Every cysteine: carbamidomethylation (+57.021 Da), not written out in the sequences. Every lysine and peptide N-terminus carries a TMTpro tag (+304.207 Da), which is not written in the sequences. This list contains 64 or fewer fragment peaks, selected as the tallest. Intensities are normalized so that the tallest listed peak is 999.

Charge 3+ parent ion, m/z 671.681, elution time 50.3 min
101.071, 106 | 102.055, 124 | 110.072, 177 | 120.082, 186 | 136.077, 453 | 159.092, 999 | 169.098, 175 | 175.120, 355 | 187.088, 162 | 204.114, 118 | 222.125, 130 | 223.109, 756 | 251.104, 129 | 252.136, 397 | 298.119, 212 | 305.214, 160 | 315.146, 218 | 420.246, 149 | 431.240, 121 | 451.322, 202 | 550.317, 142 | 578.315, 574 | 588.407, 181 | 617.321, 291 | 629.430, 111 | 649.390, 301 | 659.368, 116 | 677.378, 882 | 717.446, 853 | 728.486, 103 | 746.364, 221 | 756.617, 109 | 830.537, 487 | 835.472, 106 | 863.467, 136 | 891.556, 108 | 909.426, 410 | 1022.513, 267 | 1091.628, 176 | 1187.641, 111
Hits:
1) DGTVWQLYEWQQR	almost certain, 99%
Formula: C86[13C]7H134N22[15N]2O26
Theoretical neutral mass: 2012.0077 Da
Bonds covered: 10 of 12
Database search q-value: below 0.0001
From protein: Pleckstrin homology domain-containing family A member 7 (Plekha7, Q3UIL6)
Protein positions: 514-526
Ion assignments:
101.071	Imm-Q
102.055	Imm-E
136.077	Imm-Y
159.092	Imm-W
175.120	y1
315.146	internal-WQ
420.246	b1
431.240	y3
550.317	a3
578.315	b3
617.321	y4
649.390	a4
659.368	b4-H2O
677.378	b4
746.364	y5
835.472	a5
863.467	b5
909.426	y6
1022.513	y7

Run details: The sample comes from Mus musculus. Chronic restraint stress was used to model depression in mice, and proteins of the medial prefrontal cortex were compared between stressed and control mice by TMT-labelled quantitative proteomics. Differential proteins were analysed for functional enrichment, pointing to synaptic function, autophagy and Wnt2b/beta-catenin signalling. Sample conditions: material: medial prefrontal cortex. The digestion used trypsin. Spectrometer: Orbitrap Fusion Lumos.